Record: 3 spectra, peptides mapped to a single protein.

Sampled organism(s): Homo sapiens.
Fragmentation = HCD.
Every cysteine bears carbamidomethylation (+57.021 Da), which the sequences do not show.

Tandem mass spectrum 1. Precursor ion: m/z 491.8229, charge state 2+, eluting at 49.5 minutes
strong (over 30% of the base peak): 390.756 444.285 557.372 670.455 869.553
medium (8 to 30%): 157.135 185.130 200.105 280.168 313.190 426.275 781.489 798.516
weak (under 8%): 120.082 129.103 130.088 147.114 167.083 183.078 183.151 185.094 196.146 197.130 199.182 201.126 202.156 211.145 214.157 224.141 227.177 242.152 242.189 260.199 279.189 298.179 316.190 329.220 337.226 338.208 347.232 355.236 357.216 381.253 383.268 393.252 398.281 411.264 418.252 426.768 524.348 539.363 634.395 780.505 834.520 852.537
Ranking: {"IAQILPSLK": "99%"}
What each peak is:
* 129.103 = y1-H2O
* 130.088 = y1-NH3
* 147.114 = y1
* 157.135 = a2
* 167.083 = int PS-H2O
* 183.151 = int LP-CO
* 185.094 = int PS
* 185.130 = b2
* 199.182 = int IL-CO
* 200.105 = int AQ
* 201.126 = int SL
* 211.145 = int LP
* 214.157 = int QI-CO
* 227.177 = int IL
* 242.152 = int QI
* 242.189 = y2-H2O
* 260.199 = y2
* 279.189 = y5++
* 280.168 = int LPS-H2O
* 298.179 = int LPS
* 313.190 = b3
* 329.220 = y3-H2O
* 347.232 = y3
* 355.236 = int QIL
* 390.756 = y7-H2O++
* 398.281 = a4
* 411.264 = int ILPS
* 426.275 = b4
* 426.768 = y8-NH3++
* 444.285 = y4
* 539.363 = b5
* 557.372 = y5
* 670.455 = y6
* 780.505 = y7-H2O
* 781.489 = y7-NH3
* 798.516 = y7
* 869.553 = y8

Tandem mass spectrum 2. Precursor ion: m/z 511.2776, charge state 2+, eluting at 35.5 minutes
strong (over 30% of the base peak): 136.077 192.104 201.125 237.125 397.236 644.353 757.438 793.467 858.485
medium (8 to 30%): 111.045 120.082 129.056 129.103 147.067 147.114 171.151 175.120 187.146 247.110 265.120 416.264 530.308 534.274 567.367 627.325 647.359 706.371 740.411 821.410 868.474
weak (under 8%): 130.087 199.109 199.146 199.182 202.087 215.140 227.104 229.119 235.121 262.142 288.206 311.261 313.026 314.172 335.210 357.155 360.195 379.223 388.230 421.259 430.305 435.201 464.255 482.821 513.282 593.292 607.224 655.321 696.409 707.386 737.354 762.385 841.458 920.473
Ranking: {"YTINNQLR": "99%"}
What each peak is:
* 136.077 = immonium Y
* 175.120 = y1
* 187.146 = int TI-CO
* 215.140 = int TI
* 237.125 = a2
* 247.110 = b2-H2O
* 265.120 = b2
* 288.206 = y2
* 357.155 = int NNQ
* 360.195 = b3-H2O
* 379.223 = y6++
* 416.264 = y3
* 513.282 = y4-NH3
* 530.308 = y4
* 627.325 = y5-NH3
* 644.353 = y5
* 740.411 = y6-NH3
* 757.438 = y6
* 841.458 = y7-NH3
* 858.485 = y7

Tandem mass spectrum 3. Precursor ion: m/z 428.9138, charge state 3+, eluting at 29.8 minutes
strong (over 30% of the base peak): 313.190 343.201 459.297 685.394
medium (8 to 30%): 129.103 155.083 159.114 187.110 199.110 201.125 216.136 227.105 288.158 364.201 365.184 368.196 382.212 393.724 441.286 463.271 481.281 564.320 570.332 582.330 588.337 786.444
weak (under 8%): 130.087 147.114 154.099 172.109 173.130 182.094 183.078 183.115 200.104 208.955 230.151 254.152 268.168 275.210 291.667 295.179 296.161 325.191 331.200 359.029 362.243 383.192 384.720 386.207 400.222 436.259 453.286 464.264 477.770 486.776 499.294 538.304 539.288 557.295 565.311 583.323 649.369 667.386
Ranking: {"QALSVTPEPSKK": "99%"}
What each peak is:
* 129.103 = y1-H2O
* 130.087 = y1-NH3
* 147.114 = y1
* 159.114 = int SV-CO
* 172.109 = a2
* 173.130 = int LS-CO
* 182.094 = b2-H2O
* 183.078 = b2-NH3
* 183.115 = int LS-H2O
* 187.110 = int SV
* 199.110 = int TP
* 200.104 = b2
* 201.125 = int LS
* 216.136 = int SK
* 227.105 = int PE
* 230.151 = y4++
* 275.210 = y2
* 288.158 = int SVT
* 295.179 = b3-H2O
* 296.161 = b3-NH3
* 313.190 = b3
* 343.201 = y6++
* 362.243 = y3
* 382.212 = b4-H2O
* 383.192 = b4-NH3
* 384.720 = y7-H2O++
* 393.724 = y7++
* 400.222 = b4
* 441.286 = y4-H2O
* 459.297 = y4
* 477.770 = y9-H2O++
* 481.281 = b5-H2O
* 486.776 = y9++
* 499.294 = b5
* 539.288 = int PEPSK
* 570.332 = y5-H2O
* 582.330 = b6-H2O
* 588.337 = y5
* 667.386 = y6-H2O
* 685.394 = y6
* 786.444 = y7

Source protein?
Cobalamin binding intrinsic factor (CBLIF, P27352).

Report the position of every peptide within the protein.
QALSVTPEPSKK (231-242), IAQILPSLK (268-276), YTINNQLR (316-323).

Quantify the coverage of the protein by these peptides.
Coverage by residue: 29 of 417 (7%).